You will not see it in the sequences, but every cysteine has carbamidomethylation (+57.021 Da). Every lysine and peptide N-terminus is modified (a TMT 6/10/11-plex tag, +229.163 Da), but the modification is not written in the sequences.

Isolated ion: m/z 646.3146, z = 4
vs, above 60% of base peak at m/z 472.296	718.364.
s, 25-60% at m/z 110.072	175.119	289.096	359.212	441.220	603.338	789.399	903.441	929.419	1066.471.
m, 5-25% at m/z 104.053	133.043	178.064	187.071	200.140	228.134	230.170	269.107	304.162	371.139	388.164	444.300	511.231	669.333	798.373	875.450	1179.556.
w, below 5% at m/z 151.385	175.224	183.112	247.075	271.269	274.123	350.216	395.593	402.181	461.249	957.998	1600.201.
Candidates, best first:
1. ELMDANLCQVIHMELDHER (0.99)
Elemental formula: C105[13C]4H177N30[15N]O35S3
Explained intensity: 93%
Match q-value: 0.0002
Protein: Mitogen-activated protein kinase 9 (MAPK9, P45984)
Protein positions: 109-127
Organism: Homo sapiens
Observed mass: 2581.229 Da
Specificity: one end was not made by the enzyme
Residues whose order the peaks leave open: L7-V10, L15-D16
Assigned peaks: [(175.119, "y1"), (304.162, "y2"), (441.220, "y3"), (669.333, "y5"), (798.373, "y6"), (929.419, "y7"), (1066.471, "y8"), (1179.556, "y9"), (359.212, "b1"), (472.296, "b2"), (603.338, "b3"), (718.364, "b4"), (789.399, "b5"), (903.441, "b6"), (444.300, "a2"), (875.450, "a6"), (187.071, "int. DA"), (200.140, "int. NL-CO"), (228.134, "int. NL"), (247.075, "int. MD"), (269.107, "int. HM"), (274.123, "int. LC"), (289.096, "int. CQ"), (350.216, "int. VIH"), (388.164, "int. NLC"), (402.181, "int. LCQ"), (511.231, "int. IHME"), (104.053, "immonium M"), (110.072, "immonium H"), (133.043, "immonium C(cam)"), (230.170, "cleaved tag")]

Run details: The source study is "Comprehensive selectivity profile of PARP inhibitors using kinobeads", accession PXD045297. This one is from Homo sapiens. Recorded for this sample: material: lysate mix of HEK293, K-562, HepG2 cells and placenta; method: kinobeads pull-down, TMT labelled. Proteins were subjected to digestion with trypsin.